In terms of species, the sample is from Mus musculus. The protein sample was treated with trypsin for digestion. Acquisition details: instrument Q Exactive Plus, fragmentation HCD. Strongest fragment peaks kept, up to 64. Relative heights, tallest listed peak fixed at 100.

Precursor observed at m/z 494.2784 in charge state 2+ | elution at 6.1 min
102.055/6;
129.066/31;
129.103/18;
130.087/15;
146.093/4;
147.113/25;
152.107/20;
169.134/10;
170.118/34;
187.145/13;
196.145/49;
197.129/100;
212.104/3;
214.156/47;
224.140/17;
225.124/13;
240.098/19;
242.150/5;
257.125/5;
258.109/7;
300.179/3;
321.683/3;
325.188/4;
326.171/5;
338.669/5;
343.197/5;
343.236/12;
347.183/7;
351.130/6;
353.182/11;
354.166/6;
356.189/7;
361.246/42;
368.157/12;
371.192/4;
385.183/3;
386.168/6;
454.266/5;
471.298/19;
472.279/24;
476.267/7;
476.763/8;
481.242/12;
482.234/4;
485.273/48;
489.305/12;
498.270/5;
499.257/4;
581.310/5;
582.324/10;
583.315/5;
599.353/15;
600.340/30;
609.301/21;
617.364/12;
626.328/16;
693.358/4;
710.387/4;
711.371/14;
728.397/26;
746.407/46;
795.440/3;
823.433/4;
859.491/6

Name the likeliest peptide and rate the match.
  QIEQQK[hydroxyisobutyryl]K 90%

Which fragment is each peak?
485.27,parent-H2O++
214.16,a2+
746.41,y5+
361.25,y2+
600.34,y4-NH3+
728.40,y5-H2O+
147.11,y1+
472.28,y3-NH3+
609.30,b5-H2O+
240.10,internal EQ-H2O
471.30,y3-H2O+
129.10,y1-H2O+
224.14,b2-H2O+
130.09,y1-NH3+
599.35,y4-H2O+
225.12,b2-NH3+
368.16,internal EQQ-H2O
489.31,y3+
343.24,y2-H2O+
481.24,b4-H2O+
617.36,y4+
353.18,b3-H2O+
258.11,internal EQ
386.17,internal EQQ
102.06,imm(E)
354.17,b3-NH3+
859.49,y6+
257.13,internal QQ
343.20,a3+
242.15,b2+
823.43,b6-H2O+
371.19,b3+
499.26,b4+

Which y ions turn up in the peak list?
y1, y2, y3, y4, y5 and y6.